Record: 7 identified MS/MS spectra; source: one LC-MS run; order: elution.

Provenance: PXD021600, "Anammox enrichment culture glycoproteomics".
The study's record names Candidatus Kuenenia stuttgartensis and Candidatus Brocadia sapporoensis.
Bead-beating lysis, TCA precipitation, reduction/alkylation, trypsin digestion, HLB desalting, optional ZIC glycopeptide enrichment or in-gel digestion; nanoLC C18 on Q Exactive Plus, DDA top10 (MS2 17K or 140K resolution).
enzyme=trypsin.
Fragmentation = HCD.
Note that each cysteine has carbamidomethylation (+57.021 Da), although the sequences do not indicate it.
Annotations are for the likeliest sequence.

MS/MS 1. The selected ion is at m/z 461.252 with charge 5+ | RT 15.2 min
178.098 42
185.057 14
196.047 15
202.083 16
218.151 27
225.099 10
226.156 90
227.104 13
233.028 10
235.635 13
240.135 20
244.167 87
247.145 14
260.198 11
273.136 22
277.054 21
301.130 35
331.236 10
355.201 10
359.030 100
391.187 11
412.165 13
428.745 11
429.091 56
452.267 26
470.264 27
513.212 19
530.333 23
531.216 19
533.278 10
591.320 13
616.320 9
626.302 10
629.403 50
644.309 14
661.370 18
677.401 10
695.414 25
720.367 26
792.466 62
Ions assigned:
226.156	y2-H2O
235.635	y4^2
244.167	y2
273.136	a2
301.130	b2
355.201	y3-H2O
391.187	b6^2
412.165	b3-H2O
452.267	y8-NH3^2
470.264	y4
513.212	b4-H2O
531.216	b4
626.302	b5-H2O
644.309	b5
677.401	y6-H2O
695.414	y6
Candidates, best first:
1) HYETIHSEKEKPKPKPEPK (confidence 90%)
Modified residues: none
Cleavages seen: 7 of 18
From protein: DUF11 domain-containing protein (KsCSTR_05100, Q1Q073)
Position in protein: 54-72

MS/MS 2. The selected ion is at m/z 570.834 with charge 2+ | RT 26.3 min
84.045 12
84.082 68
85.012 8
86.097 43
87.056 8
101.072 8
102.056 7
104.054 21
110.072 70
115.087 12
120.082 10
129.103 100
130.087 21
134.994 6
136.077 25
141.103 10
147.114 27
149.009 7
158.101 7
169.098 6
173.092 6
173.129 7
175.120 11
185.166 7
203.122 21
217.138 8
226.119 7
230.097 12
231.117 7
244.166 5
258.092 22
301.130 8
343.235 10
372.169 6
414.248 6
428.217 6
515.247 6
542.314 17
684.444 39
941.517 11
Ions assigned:
84.082	imm(K-NH3)
86.097	imm(L/I)
175.120	y1
684.444	y6
941.517	y8
Candidates, best first:
1) KAPCPVLTVR (confidence 90%)
Modified residues: only the fixed ones
Cleavages seen: 3 of 9

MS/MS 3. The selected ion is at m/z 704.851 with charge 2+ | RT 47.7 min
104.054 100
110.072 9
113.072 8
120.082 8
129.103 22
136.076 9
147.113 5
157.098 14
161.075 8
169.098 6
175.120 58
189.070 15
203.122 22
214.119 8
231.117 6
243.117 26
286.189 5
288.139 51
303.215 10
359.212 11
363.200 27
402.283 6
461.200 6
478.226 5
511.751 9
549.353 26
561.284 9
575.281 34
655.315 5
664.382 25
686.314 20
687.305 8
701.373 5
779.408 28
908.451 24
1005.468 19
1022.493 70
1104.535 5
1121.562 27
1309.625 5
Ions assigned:
104.054	imm(M)
120.082	imm(F)
129.103	a2
157.098	b2
161.075	internal-GM-CO
175.120	y1
189.070	internal-GM
203.122	internal-MV-CO
214.119	internal-VN
231.117	internal-MV
286.189	y2-NH3
288.139	b3
303.215	y2
402.283	y3
511.751	y8^2
549.353	y4
561.284	y9^2
655.315	y11^2
664.382	y5
779.408	y6
908.451	y7
1005.468	y8-NH3
1022.493	y8
1104.535	y9-NH3
1121.562	y9
1309.625	y11
Candidates, best first:
1) VGMVNEDDFVKR (confidence 99%)
Modified residues: none
Cleavages seen: 11 of 11
From protein: Glutamate synthase (NADPH) large chain (KsCSTR_24380, Q1Q3W5)
Position in protein: 276-287

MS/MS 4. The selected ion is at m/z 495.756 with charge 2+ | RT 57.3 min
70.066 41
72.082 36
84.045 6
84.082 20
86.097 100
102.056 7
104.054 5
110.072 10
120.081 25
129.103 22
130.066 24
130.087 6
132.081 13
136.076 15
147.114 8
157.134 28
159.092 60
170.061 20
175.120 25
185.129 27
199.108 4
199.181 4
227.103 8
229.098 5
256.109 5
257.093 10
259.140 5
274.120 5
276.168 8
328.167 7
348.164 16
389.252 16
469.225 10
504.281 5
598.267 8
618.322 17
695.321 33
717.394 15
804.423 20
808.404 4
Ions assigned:
72.082	imm(V)
86.097	imm(L/I)
159.092	imm(W)
175.120	y1
256.109	b2-H2O
259.140	y2-NH3
274.120	b2
276.168	y2
389.252	y3
469.225	b4-H2O
504.281	y4
618.322	y5
717.394	y6
804.423	y7
Candidates, best first:
1) WSVNDITR (confidence 99%)
Modified residues: none
Cleavages seen: 7 of 7
From protein: Glutamate synthase (NADPH) large chain (KsCSTR_11170, Q1PYI0)
Position in protein: 485-492

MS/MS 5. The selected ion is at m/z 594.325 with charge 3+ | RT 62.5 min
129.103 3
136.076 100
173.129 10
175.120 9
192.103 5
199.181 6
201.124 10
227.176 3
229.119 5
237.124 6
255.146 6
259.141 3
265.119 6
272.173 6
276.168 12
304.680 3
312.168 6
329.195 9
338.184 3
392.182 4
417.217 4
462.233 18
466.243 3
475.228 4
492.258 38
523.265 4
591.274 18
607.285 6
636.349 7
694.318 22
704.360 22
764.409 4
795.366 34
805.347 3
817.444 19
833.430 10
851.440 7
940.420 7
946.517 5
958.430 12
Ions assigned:
173.129	a2
175.120	y1
201.124	b2
259.141	y2-NH3
276.168	y2
338.184	b3
417.217	b8-H2O^2
462.233	y4
466.243	b4
523.265	b5
591.274	y5
636.349	b6
704.360	y6
764.409	b7
817.444	y7
833.430	b8-H2O
851.440	b8
946.517	b9-H2O
Candidates, best first:
1) SIHQGIQSIIIEGETR (confidence 99%)
Modified residues: none
Cleavages seen: 13 of 15

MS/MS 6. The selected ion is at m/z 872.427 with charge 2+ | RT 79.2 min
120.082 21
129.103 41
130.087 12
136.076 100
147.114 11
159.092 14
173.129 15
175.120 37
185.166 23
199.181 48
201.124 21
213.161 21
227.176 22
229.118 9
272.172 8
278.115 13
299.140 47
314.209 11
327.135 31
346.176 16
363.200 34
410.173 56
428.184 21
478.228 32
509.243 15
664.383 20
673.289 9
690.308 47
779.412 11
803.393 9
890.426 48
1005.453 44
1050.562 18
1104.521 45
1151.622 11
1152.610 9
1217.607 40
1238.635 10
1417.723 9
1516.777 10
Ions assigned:
136.076	imm(Y)
173.129	internal-TV-CO
175.120	y1
185.166	internal-VL-CO
201.124	internal-TV
213.161	internal-VL
299.140	a2
314.209	internal-TVL
327.135	b2
346.176	y3-NH3
363.200	y3
410.173	b3-H2O
428.184	b3
478.228	y4
509.243	b4-H2O
690.308	y6
803.393	y7
890.426	y8
1005.453	y9
1104.521	y10
1217.607	y11
1417.723	y13
Candidates, best first:
1) YYTVLVDSLPDDTSR (confidence 99%)
Modified residues: none
Cleavages seen: 11 of 14

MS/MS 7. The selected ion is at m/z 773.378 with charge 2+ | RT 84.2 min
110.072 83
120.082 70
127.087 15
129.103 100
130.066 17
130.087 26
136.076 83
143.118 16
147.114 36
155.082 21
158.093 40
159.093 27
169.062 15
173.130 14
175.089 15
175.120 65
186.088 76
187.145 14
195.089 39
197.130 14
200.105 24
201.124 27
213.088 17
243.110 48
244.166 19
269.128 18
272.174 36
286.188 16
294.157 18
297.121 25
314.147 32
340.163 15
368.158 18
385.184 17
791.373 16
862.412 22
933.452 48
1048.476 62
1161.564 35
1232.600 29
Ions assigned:
158.093	a2
169.062	b2-NH3
175.120	y1
186.088	b2
200.105	internal-AGA
243.110	b3
297.121	b4-NH3
314.147	b4
368.158	b5-NH3
385.184	b5
791.373	y6
862.412	y7
933.452	y8
1048.476	y9
1161.564	y10
1232.600	y11
Candidates, best first:
1) NAGAAIDAALNEMER (confidence 90%)
Modified residues: none
Cleavages seen: 9 of 14
From protein: FAD:protein FMN transferase (apbE, Q1Q6M7)
Position in protein: 275-289